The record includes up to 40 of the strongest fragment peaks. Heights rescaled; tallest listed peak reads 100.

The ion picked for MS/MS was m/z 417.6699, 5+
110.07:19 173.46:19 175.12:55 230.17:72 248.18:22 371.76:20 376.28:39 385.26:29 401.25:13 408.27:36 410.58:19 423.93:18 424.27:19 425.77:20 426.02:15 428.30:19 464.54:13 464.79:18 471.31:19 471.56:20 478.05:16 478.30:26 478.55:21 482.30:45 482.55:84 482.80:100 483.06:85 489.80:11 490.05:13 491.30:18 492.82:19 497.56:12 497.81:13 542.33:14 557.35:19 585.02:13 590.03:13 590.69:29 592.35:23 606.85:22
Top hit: [+229.1629]-K[+229.1629]LDREEIK[+229.1629]PIR
Chance of being right: 0.99
Modified residues: a TMT 6/10/11-plex tag on the N-terminus, a TMT 6/10/11-plex tag on K1 and a TMT 6/10/11-plex tag on K8; Chemical formula: C85[13C]12H169N22[15N]3O24; Precursor mass error: +2.2 ppm; Source protein: Carnitine O-palmitoyltransferase 1, liver isoform (CPT1A, P50416); Organism: Homo sapiens; Observed mass: 2083.313 Da
Fragment annotation: y(1) = 175.12, cleaved tag = 230.17, y(4)(2+) = 371.76, y(3) = 385.26, b(3)(2+) = 408.27, b(6)(3+) = 410.58, y(8)(3+) = 423.93, y(8)(3+) isotope = 424.27, y(5)(2+) = 428.30, y(6)(2+) = 492.82, b(5)-NH3(2+) = 542.33, y(7)(2+) = 557.35, b(6)-NH3(2+) = 606.85

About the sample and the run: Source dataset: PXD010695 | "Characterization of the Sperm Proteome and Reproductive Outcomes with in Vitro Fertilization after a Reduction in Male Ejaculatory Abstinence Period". The origin of the sample is Homo sapiens. Conditions of this sample: material: sperm from semen; clinical group: normal. The protein sample was treated with trypsin for digestion. Run on Orbitrap Fusion, fragmented with HCD.